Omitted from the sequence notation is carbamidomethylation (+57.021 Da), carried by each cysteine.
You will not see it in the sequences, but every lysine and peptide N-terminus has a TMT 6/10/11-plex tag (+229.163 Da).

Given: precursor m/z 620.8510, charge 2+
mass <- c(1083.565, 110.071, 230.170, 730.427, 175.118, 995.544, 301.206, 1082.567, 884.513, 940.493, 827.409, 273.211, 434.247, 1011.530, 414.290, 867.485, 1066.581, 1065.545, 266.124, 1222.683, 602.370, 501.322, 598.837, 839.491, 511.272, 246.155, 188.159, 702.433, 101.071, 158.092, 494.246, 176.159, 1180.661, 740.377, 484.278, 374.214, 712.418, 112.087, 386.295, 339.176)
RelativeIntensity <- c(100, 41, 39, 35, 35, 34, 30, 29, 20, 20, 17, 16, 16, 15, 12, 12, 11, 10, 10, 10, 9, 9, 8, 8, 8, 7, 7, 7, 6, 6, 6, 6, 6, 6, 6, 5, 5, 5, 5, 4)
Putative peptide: ALSTQHQAR
Reliability: almost certain
PTMs: only the fixed ones; Molecular formula: C49[13C]4H90N17[15N]O16; Matched intensity: 65%; Bond coverage: 8 of 8; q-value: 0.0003; Measured neutral mass: 1239.687 Da; Order taken from the database: none
Fragment ions:
y1: 175.12
y2: 246.16
y3: 374.21
y4: 511.27
y6: 740.38
y7: 827.41
y8: 940.49
b1: 301.21
b2: 414.29
b3: 501.32
b4: 602.37
b5: 730.43
b6: 867.49
b6²⁺: 434.25
b7: 995.54
b8: 1066.58
y1-NH3: 158.09
y4-NH3: 494.25
b5-H2O: 712.42
a1: 273.21
a2: 386.30
a5: 702.43
a6: 839.49
int(QH): 266.12
imm(Q): 101.07
imm(H): 110.07
imm(R-NH3): 112.09
cleaved tag: 230.17

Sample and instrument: Sample: Nematostella vectensis. Sample conditions: material: decellularized mesoglea (extracellular matrix). Cleaved with trypsin. Recorded on Q Exactive.